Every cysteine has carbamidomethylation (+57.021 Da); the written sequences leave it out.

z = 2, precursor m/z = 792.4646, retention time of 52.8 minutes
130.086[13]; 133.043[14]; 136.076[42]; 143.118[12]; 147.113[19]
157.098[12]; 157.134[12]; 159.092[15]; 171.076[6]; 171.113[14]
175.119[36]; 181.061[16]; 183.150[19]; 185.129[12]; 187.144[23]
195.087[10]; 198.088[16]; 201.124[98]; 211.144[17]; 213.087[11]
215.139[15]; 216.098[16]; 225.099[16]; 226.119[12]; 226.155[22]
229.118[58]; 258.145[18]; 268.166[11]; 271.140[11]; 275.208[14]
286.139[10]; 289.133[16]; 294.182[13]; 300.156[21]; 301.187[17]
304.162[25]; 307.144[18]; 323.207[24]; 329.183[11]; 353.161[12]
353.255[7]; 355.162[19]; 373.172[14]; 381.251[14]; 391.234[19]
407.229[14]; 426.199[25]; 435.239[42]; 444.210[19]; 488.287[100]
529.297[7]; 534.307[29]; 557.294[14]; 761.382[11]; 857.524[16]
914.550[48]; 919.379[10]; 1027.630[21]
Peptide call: DIASGLIGPLIVCKK (prob. 0.99)
Mods: only the fixed ones
Precursor mass error: +1.9 ppm
Explained intensity: 45%
Bonds covered: 10 of 14
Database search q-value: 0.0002
Protein match: Ceruloplasmin (CP, F6PQ46)
Protein's organism: Equus caballus
Neutral mass: 1582.915 Da
Annotation:
130.086[13] <y1-NH3>; 133.043[14] <Imm-C(cam)>; 136.076[42] <?>; 143.118[12] <?>; 147.113[19] <y1>
157.098[12] <?>; 157.134[12] <?>; 159.092[15] <?>; 171.076[6] <?>; 171.113[14] <?>
175.119[36] <?>; 181.061[16] <?>; 183.150[19] <?>; 185.129[12] <?>; 187.144[23] <?>
195.087[10] <?>; 198.088[16] <internal ASG-H2O>; 201.124[98] <a2>; 211.144[17] <?>; 213.087[11] <?>
215.139[15] <?>; 216.098[16] <internal ASG>; 225.099[16] <?>; 226.119[12] <?>; 226.155[22] <?>
229.118[58] <b2>; 258.145[18] <internal SGL>; 268.166[11] <internal IGP>; 271.140[11] <?>; 275.208[14] <y2>
286.139[10] <?>; 289.133[16] <?>; 294.182[13] <?>; 300.156[21] <b3>; 301.187[17] <?>
304.162[25] <?>; 307.144[18] <?>; 323.207[24] <?>; 329.183[11] <internal IASG>; 353.161[12] <?>
353.255[7] <?>; 355.162[19] <?>; 373.172[14] <?>; 381.251[14] <internal LIGP>; 391.234[19] <?>
407.229[14] <?>; 426.199[25] <b5-H2O>; 435.239[42] <y3>; 444.210[19] <b5>; 488.287[100] <?>
529.297[7] <a6>; 534.307[29] <y4>; 557.294[14] <b6>; 761.382[11] <?>; 857.524[16] <y7>
914.550[48] <y8>; 919.379[10] <?>; 1027.630[21] <y9>

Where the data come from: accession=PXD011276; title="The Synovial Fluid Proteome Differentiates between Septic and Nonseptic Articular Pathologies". The sample is from Equus caballus. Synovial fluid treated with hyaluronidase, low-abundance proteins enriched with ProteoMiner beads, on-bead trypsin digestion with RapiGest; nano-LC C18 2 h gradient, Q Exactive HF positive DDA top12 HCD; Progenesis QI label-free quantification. Conditions of this sample: material: synovial fluid; health: osteoarthritis; extract: ProteoMiner low-abundance protein enrichment, on-bead tryptic digest. Cleavage enzyme: trypsin.